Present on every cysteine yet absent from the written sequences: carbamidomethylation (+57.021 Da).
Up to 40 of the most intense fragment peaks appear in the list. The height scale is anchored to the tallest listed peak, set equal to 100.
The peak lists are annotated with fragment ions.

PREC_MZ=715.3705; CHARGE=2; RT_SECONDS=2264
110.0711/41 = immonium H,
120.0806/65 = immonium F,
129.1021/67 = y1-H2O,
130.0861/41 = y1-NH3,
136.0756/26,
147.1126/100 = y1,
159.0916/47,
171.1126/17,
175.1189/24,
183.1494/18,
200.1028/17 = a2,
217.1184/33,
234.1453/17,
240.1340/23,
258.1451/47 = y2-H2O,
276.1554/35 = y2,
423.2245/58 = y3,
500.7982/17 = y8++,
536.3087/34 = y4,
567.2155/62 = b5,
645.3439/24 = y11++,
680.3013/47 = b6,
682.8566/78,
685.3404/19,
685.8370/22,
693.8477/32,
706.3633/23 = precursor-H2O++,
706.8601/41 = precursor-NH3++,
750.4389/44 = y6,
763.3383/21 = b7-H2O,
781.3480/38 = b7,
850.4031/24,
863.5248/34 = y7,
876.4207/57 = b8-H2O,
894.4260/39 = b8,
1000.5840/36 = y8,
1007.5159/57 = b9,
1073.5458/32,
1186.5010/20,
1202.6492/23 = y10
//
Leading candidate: (+26.02)-NSDSHITIIFEK
Match confidence: 0.90
Runners-up: n/a
Modifications: an acetaldehyde adduct on the N-terminus; Calculated monoisotopic mass: 1428.7249 Da; Bond coverage: 10 of 11; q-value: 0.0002; Order not shown by the fragments: D3-S4

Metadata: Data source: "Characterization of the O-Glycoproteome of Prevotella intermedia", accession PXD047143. Material from Prevotella intermedia ATCC 25611 = DSM 20706 was analysed. Recorded for this sample: strain: ATCC 25611. Cleaved with trypsin. Spectra were acquired on Orbitrap Fusion Lumos.